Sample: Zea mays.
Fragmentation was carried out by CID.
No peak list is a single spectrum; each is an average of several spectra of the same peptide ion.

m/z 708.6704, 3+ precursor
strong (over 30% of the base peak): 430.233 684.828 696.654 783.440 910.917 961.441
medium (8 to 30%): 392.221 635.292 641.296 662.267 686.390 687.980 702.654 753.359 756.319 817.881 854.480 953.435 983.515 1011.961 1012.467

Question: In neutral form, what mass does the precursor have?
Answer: Result 2122.989 Da; calc: (m/z − 1.00728) × 3.

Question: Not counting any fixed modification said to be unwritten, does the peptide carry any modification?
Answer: Yes, as follows: carbamidomethylation on C8.

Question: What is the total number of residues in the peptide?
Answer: Residues: 17.

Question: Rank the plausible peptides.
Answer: TTTWEHPC(+57.02)QEAPQKPWK, 99%

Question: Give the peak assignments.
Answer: 430.23 -> y3 | 686.39 -> y5 | 783.44 -> y6 | 392.22 -> y6(2+) | 854.48 -> y7 | 983.52 -> y8 | 684.83 -> y11(2+) | 753.36 -> y12(2+) | 817.88 -> y13(2+) | 910.92 -> y14(2+) | 961.44 -> y15(2+) | 641.30 -> y15(3+) | 1011.96 -> y16(2+) | 756.32 -> b6 | 662.27 -> b11-H2O(2+) | 702.65 -> prec-H2O(3+) | 1012.47 -> y16(2+) isotope